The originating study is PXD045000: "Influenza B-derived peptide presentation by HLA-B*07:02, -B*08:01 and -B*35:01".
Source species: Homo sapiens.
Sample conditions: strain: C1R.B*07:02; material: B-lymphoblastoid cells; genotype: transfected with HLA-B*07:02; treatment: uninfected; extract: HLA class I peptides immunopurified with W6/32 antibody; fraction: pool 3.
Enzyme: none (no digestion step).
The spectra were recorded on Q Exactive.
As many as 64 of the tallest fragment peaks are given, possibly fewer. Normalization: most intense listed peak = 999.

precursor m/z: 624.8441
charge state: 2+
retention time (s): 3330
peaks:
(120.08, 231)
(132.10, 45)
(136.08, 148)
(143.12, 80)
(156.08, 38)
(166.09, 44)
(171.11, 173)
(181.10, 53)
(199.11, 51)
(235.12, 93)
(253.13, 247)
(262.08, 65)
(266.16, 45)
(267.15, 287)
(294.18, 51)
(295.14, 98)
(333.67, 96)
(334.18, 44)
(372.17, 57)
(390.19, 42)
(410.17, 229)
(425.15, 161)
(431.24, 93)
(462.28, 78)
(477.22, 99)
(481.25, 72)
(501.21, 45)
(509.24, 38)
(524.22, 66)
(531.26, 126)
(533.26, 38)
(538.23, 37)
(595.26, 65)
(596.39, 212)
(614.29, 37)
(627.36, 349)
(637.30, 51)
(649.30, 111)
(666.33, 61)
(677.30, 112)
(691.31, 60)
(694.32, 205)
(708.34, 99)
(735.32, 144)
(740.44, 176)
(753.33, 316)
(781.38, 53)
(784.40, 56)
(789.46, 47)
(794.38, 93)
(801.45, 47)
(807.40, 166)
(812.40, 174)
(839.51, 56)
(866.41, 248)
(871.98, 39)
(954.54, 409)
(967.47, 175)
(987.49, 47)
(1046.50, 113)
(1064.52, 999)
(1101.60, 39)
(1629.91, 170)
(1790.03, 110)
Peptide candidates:
1. FFDVLPVHKF, probability 99%
PTMs: none; Molecular formula: C64H89N13O13; Theoretical neutral mass: 1247.6703 Da; Error: +2.7 ppm; Intensity explained: 25%; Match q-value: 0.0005; Source protein: Protein arginine methyltransferase NDUFAF7, mitochondrial (NDUFAF7, Q7L592); Protein positions: 217-226; Stretches of unproven order: P6-V7
Fragment matches:
- y1, 166.09
- a2, 267.15
- y2, 294.18
- b2, 295.14
- internal-PVH, 334.18
- b3, 410.17
- y3, 431.24
- internal-PVHK, 462.28
- a4, 481.25
- b4, 509.24
- y5, 627.36
- y6, 740.44
- y7, 839.51
- y8, 954.54
- y9, 1101.60